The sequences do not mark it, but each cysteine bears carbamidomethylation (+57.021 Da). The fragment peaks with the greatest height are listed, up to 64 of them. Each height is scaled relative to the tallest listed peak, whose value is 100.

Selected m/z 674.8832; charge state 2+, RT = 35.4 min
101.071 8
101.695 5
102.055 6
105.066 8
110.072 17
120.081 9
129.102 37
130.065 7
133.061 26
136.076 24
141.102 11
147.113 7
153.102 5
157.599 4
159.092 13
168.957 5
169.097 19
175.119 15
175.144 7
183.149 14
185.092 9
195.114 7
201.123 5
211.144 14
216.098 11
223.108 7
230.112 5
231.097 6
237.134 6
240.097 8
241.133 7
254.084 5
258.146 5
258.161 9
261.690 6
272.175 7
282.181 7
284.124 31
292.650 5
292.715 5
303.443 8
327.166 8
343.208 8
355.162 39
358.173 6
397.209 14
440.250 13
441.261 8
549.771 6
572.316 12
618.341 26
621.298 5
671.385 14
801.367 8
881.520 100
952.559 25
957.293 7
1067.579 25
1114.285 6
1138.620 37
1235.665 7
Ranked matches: {"IPADAPLVQTPAR": "99%"}
PTMs: none
Elemental formula: C60H101N17O18
Mass error: +0.6 ppm
Bonds covered: 9 of 12
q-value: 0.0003
Source protein: ER-bound oxygenase mpaB/mpaB'/Rubber oxygenase catalytic domain-containing protein (Rv0826, O53837)
Organism: Mycobacterium tuberculosis
Order taken from the database: P6-L7, Q9-T10, P11-A12
Peak labels:
175.119 y1
343.208 y3
572.316 y5
671.385 y6
881.520 y8
441.261 y8^2+
952.559 y9
1067.579 y10
1138.620 y11
1235.665 y12
618.341 y12^2+
211.144 b2
282.181 b3
397.209 b4
183.149 a2
141.102 PA-CO internal
169.097 PA internal
230.112 QT internal
284.124 PAD internal
327.166 QTP internal
355.162 PADA internal
101.071 imm(Q)

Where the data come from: The study's record names Homo sapiens and Mycobacterium tuberculosis H37Rv. Conditions of this sample: material: exhaled breath condensate; extract: total protein, trypsin digest. The proteins underwent trypsin digestion. The peptides were measured on Q Exactive HF-X.